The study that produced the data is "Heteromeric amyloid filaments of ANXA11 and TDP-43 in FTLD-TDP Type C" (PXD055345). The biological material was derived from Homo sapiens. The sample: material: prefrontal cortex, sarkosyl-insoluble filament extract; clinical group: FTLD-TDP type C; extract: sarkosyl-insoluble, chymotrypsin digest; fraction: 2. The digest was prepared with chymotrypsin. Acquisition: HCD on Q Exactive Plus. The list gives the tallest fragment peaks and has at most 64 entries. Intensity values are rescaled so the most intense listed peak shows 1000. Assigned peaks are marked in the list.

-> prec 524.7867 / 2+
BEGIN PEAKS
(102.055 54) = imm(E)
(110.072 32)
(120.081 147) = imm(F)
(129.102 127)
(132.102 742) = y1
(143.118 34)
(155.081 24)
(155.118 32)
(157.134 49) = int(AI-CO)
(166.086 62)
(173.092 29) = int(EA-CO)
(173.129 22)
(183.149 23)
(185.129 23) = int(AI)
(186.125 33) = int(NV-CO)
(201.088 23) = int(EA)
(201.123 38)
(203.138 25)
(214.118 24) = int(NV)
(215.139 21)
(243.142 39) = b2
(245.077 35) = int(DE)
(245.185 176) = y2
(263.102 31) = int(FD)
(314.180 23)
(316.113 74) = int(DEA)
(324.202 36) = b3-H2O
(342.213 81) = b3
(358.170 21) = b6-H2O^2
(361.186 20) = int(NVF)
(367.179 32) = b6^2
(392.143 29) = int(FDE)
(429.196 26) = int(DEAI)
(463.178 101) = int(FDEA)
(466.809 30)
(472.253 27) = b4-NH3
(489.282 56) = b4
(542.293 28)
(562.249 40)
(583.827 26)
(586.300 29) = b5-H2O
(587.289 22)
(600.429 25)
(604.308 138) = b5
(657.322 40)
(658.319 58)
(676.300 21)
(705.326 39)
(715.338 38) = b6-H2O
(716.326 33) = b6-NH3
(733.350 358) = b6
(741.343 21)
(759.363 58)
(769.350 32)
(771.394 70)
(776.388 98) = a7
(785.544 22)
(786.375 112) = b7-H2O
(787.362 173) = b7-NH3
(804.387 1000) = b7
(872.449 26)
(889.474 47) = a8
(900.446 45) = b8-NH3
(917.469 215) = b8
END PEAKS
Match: KNVFDEAIL
Chance of being right: 99%
Modifications: none | Molecular formula: C48H77N11O15 | Calculated mass: 1047.5601 Da | Error: -1.2 ppm | Explained intensity: 80% | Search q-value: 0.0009 | Organism: Homo sapiens | Neutral mass: 1047.559 Da